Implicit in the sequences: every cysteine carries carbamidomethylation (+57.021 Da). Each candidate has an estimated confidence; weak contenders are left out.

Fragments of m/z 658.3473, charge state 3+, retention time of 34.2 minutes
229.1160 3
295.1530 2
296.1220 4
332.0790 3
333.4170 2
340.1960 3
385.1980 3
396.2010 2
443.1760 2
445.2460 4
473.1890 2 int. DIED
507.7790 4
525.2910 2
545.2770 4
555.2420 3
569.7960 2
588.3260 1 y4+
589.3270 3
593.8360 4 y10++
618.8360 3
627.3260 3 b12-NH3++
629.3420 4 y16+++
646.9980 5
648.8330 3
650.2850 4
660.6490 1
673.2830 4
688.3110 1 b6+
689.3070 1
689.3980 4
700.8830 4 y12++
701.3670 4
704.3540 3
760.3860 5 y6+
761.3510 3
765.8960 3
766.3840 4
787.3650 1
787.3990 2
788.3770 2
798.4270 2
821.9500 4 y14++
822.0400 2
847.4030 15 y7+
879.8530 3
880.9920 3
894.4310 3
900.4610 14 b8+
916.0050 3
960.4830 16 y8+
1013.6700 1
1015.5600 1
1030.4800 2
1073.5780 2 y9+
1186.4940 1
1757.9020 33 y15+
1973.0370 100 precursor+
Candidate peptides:
1. SKDIEDVLILSGDHLYR (prob. 0.99)
Modifications: none
Monoisotopic mass: 1972.0266 Da
Intensity explained: 65%
Cleavages seen: 11 of 16
Stretches of unproven order: I4-E5, G12-D13, H14-R17

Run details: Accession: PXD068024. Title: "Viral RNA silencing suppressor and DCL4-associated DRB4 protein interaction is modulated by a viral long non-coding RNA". The biological source of the sample is Nicotiana benthamiana. Experimental condition: material: leaf; treatment: TurboID-EYFP-p14 (bait); extract: streptavidin enrichment of biotinylated proteins; dose: 200 µM biotin; time: 40 h post-infiltration plus 6 h biotin; method: timsTOF Pro 2, DDA. Peptides were generated by digestion with trypsin.